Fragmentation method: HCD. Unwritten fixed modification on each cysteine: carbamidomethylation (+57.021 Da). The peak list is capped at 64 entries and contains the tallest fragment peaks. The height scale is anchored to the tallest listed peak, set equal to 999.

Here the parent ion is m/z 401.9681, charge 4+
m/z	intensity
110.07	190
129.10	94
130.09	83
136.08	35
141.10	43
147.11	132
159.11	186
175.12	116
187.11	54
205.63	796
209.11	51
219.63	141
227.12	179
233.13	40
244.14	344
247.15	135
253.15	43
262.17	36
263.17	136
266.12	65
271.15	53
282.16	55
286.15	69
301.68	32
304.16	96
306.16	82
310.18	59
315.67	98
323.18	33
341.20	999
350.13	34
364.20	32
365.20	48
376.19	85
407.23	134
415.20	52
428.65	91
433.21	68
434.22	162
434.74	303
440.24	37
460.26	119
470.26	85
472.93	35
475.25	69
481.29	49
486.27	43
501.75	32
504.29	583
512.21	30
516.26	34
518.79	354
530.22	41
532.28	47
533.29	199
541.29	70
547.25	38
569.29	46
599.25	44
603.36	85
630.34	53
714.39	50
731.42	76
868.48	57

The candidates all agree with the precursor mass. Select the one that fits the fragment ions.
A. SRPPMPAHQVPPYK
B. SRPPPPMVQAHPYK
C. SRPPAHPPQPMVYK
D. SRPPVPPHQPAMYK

(A)
Number of matched b and y ions: 14 for A, 6 for B, 6 for C and 9 for D.

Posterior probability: 0.99
Labelled peaks: imm. H = 110.07, y1-H2O = 129.10, y1-NH3 = 130.09, imm. Y = 136.08, y1 = 147.11, AH internal = 209.11, b4++ = 219.63, b2-NH3 = 227.12, b2 = 244.14, PAH internal = 306.16, y2 = 310.18, b3-H2O = 323.18, b3 = 341.20, HQV internal = 365.20, y3 = 407.23, PAHQ internal = 434.22, y7++ = 434.74, y8++ = 470.26, y4-H2O = 486.27, y4 = 504.29, y9++ = 518.79, PAHQV internal = 533.29, a5 = 541.29, b5 = 569.29, y5 = 603.36, PAHQVP internal = 630.34, y6-NH3 = 714.39, y6 = 731.42, y7 = 868.48